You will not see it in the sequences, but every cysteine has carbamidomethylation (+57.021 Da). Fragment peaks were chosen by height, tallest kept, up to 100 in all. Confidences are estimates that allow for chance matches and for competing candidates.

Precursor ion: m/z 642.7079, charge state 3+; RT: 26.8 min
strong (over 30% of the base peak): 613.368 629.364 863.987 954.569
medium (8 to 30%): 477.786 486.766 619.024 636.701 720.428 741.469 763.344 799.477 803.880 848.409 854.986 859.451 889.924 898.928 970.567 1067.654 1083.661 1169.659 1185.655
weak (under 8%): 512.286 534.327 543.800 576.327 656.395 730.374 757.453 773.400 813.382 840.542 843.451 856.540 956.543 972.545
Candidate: no reliable match
Measured neutral mass: 1925.102 Da

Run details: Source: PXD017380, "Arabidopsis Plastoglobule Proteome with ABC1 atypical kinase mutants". Source organism: Arabidopsis thaliana. Conditions of this sample: strain: Col-0; time: 2.5 weeks growth; medium: soil, 16 hour photoperiod. Protease for the digest: trypsin. Instrument = Q Exactive.